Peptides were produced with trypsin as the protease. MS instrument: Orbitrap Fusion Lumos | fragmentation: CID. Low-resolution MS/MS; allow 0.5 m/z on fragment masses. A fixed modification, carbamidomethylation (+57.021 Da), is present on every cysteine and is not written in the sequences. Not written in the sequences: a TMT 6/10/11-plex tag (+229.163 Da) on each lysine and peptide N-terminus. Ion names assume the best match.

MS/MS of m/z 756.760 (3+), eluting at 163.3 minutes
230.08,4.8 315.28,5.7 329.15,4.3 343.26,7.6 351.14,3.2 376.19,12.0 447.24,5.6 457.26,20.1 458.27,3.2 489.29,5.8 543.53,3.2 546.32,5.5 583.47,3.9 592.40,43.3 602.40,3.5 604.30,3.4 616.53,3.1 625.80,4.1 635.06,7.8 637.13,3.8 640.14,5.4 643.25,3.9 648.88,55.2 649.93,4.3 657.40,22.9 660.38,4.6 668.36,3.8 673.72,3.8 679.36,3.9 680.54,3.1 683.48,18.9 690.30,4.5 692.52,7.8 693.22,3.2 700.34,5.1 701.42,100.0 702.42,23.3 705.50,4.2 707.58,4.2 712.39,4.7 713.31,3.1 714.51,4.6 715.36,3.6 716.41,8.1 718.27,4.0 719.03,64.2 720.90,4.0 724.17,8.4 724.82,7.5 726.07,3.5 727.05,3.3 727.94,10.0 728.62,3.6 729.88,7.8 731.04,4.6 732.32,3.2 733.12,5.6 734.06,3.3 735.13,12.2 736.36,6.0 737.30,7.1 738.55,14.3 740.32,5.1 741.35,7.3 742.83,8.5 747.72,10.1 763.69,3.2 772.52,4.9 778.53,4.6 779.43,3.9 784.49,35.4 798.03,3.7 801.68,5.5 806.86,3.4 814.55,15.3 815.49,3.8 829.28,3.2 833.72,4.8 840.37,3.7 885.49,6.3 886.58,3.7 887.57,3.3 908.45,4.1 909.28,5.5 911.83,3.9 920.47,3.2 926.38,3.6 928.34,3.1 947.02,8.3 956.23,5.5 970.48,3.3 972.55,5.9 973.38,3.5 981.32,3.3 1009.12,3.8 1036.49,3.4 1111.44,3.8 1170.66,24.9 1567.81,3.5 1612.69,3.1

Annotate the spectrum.
- 376.19: y1 +K
- 489.29: y2 +I
- 604.30: y3 +D
- 701.42: y4 +P
- 814.55: y5 +L
- 885.49: y6 +A
- 972.55: y7 +S
- 543.53: y8²⁺ +I
- 457.26: b2 +NL
- 908.45: b6
- 1036.49: b7 +Q
- 592.40: b8²⁺ +M(ox)
- 648.88: b9²⁺ +I
- 727.94: b11²⁺ +SA
- 1567.81: b12 +L
- 784.49: b12²⁺
- 947.02: b15²⁺ +PDI
- 719.03: b11-H2O²⁺
- 683.48: b10-H2O²⁺ or y4-H2O
- 458.27: b2+i
- 702.42: y4+i
- 815.49: y5+i
- 886.58: y6+i
- 973.38: y7+i

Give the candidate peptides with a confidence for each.
NLPPQEQM(ox)ISALPDIK
Certainty: 99%

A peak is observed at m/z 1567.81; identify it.
Ion b12 is the peak at m/z 1567.81: the first 12 residues (NLPPQEQMISAL), charge 1+.

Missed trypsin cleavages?
No missed sites.

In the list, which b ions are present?
b2, b6, b7, b8, b9, b11, b12 and b15.

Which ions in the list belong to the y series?
y1, y2, y3, y4, y5, y6, y7 and y8.